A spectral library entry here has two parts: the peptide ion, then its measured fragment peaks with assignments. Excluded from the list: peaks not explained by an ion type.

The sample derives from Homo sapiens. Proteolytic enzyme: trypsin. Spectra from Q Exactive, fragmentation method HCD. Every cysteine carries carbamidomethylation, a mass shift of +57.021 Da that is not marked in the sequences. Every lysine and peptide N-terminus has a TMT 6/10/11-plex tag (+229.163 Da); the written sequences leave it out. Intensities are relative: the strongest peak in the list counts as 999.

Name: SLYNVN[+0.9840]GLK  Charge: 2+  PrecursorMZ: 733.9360
136.076 56 Y immonium
230.170 999 intact tag
289.207 110 a1
317.202 401 b1
376.276 441 y1
402.292 160 a2
412.279 35 b2-H2O
430.286 351 b2
489.360 144 y2
546.382 971 y3
565.357 83 a3
593.350 253 b3
644.388 55 y4-NH3
661.409 442 y4
679.398 87 a4
707.393 489 b4
725.419 89 parent-NH3^2+
760.475 105 y5
778.464 121 a5
806.462 198 b5
874.519 114 y6
904.462 35 b6-NH3
921.489 374 b6
978.509 122 b7
1037.585 85 y7
1063.598 24 a8
1091.599 75 b8
1150.663 45 y8
Estimated probability: 99%

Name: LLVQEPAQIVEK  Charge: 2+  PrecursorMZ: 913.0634
101.071 38 Q immonium
230.170 999 intact tag
297.156 77 internal PAQ
315.259 100 a1
343.255 245 b1
376.276 429 y1
456.339 239 b2
505.320 111 y2
555.408 158 b3
604.388 102 y3
683.467 137 b4
717.476 56 y4
812.510 170 b5
1013.623 196 y7
1108.663 42 b8
1142.669 45 y8
1270.723 47 y9
Estimated probability: 99%